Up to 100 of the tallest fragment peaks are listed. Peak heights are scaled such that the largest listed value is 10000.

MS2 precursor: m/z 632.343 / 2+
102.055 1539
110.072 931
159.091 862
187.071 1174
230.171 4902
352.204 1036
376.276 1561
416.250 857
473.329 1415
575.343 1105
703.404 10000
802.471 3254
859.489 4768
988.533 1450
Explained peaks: 703.40: b5, 230.17: whole tag, 859.49: b7, 802.47: b6, 102.06: Imm-E, 988.53: b8, 187.07: internal GE, 575.34: b3
Candidate peptides:
* [TMT6plex]-TIMGAVGEAVS (confidence 99%)
Mods: a TMT 6/10/11-plex tag on the N-terminus
Chemical formula: C51[13C]4H95N12[15N]O18S
Intensity explained: 81%
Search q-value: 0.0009
From protein: Hemoglobin subunit alpha (hbaa1, Q803Z5)
Protein positions: 63-73
Protein's organism: Danio rerio
Cleavage: one end was not made by the enzyme

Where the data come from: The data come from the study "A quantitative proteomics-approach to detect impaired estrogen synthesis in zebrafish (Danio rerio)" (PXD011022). The sample was obtained from Danio rerio. The sample: material: liver; time: 21 days exposure. Enzyme used for proteolysis: trypsin. These spectra were measured on Q Exactive.